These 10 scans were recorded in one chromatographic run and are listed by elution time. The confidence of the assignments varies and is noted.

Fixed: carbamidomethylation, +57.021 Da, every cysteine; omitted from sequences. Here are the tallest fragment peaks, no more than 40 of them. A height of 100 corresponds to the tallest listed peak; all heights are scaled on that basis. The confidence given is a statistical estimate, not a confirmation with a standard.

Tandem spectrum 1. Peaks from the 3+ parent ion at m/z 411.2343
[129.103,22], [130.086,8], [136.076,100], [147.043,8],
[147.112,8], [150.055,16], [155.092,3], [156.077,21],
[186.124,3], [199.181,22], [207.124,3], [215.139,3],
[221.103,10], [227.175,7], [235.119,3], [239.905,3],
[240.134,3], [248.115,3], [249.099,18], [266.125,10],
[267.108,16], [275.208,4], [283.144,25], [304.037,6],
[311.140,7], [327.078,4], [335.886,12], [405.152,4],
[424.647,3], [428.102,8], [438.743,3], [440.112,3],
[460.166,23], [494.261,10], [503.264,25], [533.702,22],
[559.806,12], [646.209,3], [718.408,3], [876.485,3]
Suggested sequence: LLESAGKEEKK - 0.95
Theoretical neutral mass: 1230.6820 Da; Cleavages seen: 6 of 10
Matched peaks:
129.103 y1-H2O
130.086 y1-NH3
147.112 y1
199.181 a2
227.175 b2
275.208 y2
438.743 y8^2
494.261 y9-H2O^2
503.264 y9^2
559.806 y10^2
718.408 y6
876.485 y8

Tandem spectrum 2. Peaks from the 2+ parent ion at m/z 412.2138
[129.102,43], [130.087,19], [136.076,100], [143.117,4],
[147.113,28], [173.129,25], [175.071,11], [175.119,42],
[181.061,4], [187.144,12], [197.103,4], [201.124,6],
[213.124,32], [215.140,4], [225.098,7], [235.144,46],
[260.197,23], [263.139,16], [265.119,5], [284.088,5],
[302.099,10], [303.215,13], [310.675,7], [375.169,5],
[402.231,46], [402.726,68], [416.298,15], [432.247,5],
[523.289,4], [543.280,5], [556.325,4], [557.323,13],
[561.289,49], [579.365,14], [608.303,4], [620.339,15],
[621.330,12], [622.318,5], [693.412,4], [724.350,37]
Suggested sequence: VYEGDIK - 0.90
Theoretical neutral mass: 822.4123 Da; Cleavages seen: 5 of 6
Matched peaks:
129.102 y1-H2O
130.087 y1-NH3
136.076 imm(Y)
147.113 y1
235.144 a2
260.197 y2
263.139 b2
284.088 int(EGD-H2O)
302.099 int(EGD)
432.247 y4
543.280 y5-H2O
561.289 y5
724.350 y6

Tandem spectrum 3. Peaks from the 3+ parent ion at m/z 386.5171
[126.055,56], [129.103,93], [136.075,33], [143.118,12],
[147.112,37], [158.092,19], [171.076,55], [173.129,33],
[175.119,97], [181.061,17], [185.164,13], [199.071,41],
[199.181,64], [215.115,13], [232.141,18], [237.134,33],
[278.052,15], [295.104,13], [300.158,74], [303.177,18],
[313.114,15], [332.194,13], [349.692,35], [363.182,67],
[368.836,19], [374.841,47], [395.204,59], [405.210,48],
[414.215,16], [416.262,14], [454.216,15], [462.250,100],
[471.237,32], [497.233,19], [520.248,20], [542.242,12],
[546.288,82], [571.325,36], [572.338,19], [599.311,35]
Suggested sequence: ESNEVHVMGR - 0.99
Theoretical neutral mass: 1156.5295 Da; Cleavages seen: 8 of 9
Matched peaks:
158.092 y1-NH3
175.119 y1
199.071 b2-H2O
215.115 y2-NH3
232.141 y2
237.134 int(VH)
300.158 y5^2
313.114 b3-H2O
349.692 y6^2
363.182 y3
405.210 y7-H2O^2
414.215 y7^2
462.250 y4
471.237 y8^2
599.311 y5

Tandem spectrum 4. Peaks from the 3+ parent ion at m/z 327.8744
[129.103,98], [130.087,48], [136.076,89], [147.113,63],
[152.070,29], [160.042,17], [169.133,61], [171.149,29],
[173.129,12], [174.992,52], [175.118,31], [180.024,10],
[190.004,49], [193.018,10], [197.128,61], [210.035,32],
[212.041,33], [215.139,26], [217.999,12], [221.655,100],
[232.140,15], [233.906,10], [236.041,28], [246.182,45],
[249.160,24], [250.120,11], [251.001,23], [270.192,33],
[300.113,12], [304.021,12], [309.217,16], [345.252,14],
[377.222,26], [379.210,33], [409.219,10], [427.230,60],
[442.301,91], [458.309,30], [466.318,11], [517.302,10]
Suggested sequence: NKPSLPVVK - 0.90
Theoretical neutral mass: 980.6019 Da; Cleavages seen: 5 of 8
Matched peaks:
129.103 y1-H2O
130.087 y1-NH3
147.113 y1
173.129 y3^2
221.655 y4^2
246.182 y2
345.252 y3
409.219 b4-H2O
427.230 b4
442.301 y4

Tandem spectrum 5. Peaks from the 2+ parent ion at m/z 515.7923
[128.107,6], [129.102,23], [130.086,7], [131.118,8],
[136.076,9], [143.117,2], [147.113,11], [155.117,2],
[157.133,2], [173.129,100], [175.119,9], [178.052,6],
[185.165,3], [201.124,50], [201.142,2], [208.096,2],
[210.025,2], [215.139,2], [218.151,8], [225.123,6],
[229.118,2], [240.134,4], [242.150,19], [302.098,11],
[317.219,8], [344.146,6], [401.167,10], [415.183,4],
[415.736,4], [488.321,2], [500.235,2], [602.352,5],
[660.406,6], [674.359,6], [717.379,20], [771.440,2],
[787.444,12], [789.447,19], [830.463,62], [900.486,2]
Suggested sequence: none found

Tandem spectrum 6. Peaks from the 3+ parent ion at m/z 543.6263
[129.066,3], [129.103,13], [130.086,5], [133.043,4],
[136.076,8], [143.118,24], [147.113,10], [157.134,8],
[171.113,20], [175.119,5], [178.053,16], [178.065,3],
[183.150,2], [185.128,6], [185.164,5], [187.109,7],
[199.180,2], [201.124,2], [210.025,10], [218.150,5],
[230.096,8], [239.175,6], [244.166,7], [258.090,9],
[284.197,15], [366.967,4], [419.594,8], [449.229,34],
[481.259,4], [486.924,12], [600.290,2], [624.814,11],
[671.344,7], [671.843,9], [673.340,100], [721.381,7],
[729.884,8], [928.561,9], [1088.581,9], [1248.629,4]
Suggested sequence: GLLPCCGSTVRPIAK - 0.98
Theoretical neutral mass: 1627.8538 Da; Cleavages seen: 7 of 14
Matched peaks:
129.103 y1-H2O
130.086 y1-NH3
133.043 imm(C(cam))
143.118 a2
147.113 y1
157.134 int(IA-CO)
171.113 b2
185.128 int(IA)
201.124 y2-NH3
218.150 y2
230.096 int(PC-CO)
258.090 int(PC)
284.197 b3
449.229 y12^3
486.924 y13^3
624.814 y11^2
673.340 y12^2
729.884 y13^2
928.561 y9
1088.581 y10
1248.629 y11

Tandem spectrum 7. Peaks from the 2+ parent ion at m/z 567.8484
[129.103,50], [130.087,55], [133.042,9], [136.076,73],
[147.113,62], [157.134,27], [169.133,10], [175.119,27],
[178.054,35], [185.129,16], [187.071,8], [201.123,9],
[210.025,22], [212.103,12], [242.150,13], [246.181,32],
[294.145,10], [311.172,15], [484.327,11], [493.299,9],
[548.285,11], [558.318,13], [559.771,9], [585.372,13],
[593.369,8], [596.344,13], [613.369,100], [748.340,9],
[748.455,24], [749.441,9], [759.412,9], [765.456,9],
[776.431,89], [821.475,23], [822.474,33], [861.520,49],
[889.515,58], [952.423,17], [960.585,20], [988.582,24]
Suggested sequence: RTLIEYIVK - 0.90
Theoretical neutral mass: 1133.6808 Da; Cleavages seen: 5 of 8
Matched peaks:
129.103 y1-H2O
130.087 y1-NH3
136.076 imm(Y)
147.113 y1
246.181 y2
484.327 b4
585.372 a5
596.344 b5-NH3
613.369 b5
759.412 b6-NH3
776.431 b6
861.520 a7
889.515 b7
960.585 y8-H2O
988.582 b8

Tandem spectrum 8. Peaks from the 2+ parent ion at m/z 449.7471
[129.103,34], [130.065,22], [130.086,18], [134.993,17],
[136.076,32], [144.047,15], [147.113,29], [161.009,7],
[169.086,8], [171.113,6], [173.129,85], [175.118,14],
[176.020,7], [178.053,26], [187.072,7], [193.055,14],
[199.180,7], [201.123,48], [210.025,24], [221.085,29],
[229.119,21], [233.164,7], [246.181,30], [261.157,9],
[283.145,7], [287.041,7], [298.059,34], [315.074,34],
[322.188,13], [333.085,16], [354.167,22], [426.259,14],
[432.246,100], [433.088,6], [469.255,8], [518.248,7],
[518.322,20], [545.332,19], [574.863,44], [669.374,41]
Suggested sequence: [Gln->pyro-Glu]-QELLGEVK - 0.60
Matched peaks:
129.103 y1-H2O
130.086 y1-NH3
147.113 y1
246.181 y2
354.167 b3
432.246 y4
545.332 y5

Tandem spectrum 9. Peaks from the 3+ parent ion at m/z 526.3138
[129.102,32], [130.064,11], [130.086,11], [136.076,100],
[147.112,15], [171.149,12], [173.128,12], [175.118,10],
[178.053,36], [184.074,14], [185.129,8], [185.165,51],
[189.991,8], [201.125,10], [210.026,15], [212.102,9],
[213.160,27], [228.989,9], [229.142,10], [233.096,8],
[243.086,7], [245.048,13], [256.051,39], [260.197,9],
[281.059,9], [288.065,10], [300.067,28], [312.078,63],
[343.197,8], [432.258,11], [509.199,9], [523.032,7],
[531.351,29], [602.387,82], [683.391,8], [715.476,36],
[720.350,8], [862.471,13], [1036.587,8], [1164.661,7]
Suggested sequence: IVVTGATGYIASAIIK - 0.98
Theoretical neutral mass: 1575.9236 Da; Cleavages seen: 7 of 15
Matched peaks:
129.102 y1-H2O
130.086 y1-NH3
136.076 imm(Y)
147.112 y1
173.128 int(VT-CO)
185.129 int(IA)
185.165 a2
201.125 int(VT)
213.160 b2
260.197 y2
343.197 int(IASA)
531.351 y5
602.387 y6
715.476 y7
862.471 b9
1164.661 y12

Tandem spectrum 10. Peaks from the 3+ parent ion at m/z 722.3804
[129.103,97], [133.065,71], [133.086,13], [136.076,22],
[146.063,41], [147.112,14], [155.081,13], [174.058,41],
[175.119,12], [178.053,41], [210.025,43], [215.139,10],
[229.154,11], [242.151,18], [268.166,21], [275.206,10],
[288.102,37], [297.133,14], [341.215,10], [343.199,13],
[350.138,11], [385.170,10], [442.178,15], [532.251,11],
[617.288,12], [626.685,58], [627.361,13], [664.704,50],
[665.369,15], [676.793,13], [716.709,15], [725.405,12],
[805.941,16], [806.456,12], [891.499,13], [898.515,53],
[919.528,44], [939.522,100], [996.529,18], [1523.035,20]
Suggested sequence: [Acetyl]-MNPGLYADLTKPTADFIKK - 0.90
Theoretical neutral mass: 2164.1238 Da; Cleavages seen: 7 of 18
Matched peaks:
129.103 y1-H2O
136.076 imm(Y)
146.063 a1
147.112 y1
174.058 b1
268.166 int(PGL)
275.206 y2
288.102 b2
385.170 int(PTAD)
442.178 b4
617.288 int(PGLYAD)
626.685 y17^3
716.709 precursor-NH3^3
805.941 y14^2
919.528 y8
939.522 y17^2
996.529 y18^2

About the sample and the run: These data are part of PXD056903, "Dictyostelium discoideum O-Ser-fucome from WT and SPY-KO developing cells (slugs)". Origin (species): Dictyostelium discoideum. O-fucosylated proteins of Dictyostelium discoideum slugs were captured by immunoprecipitation with anti-O-Ser-fucose antibodies. Wild-type AX3 was compared with a spy knockout lacking the O-fucosyltransferase, using three biological replicates with three technical replicates each. Sample conditions: strain: AX3; genotype: wild type; treatment: immunoprecipitation with anti-O-Ser-fucose antibody; extract: anti-FOS immunoprecipitate. The proteins were cleaved with trypsin. MS instrument: Q Exactive Plus | fragmentation: HCD.